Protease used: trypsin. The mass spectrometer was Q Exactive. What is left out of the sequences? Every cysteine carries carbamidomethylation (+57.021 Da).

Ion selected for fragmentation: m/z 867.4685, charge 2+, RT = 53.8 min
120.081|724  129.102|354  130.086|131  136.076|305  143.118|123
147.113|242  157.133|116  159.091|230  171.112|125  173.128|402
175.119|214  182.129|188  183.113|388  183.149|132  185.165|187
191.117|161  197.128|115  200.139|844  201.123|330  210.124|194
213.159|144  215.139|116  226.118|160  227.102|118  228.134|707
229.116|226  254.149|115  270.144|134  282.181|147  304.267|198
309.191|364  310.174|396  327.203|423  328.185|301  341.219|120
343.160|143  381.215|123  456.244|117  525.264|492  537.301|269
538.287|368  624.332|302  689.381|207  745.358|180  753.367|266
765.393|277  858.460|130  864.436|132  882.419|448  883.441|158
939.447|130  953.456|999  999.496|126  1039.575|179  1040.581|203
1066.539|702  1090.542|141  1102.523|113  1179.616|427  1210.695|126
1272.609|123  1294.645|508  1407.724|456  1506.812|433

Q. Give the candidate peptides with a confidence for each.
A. {"QVVLDLLAEEVGSAYK": 0.99}

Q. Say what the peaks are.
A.
147.113  y1 +K
310.174  y2 +Y
381.215  y3 +A
525.264  y5 +GS
624.332  y6 +V
753.367  y7 +E
882.419  y8 +E
953.456  y9 +A
1066.539  y10 +L
1179.616  y11 +L
1294.645  y12 +D
1407.724  y13 +L
1506.812  y14 +V
228.134  b2 +QV
327.203  b3 +V
129.102  y1-H2O
130.086  y1-NH3
210.124  b2-H2O
309.191  b3-H2O
537.301  b5-H2O
538.287  b5-NH3
200.139  a2
858.460  precursor-H2O^2
185.165  internal-VL-CO
201.123  internal-LD-CO
213.159  internal-VL
229.116  internal-LD
328.185  internal-VLD
136.076  immonium Y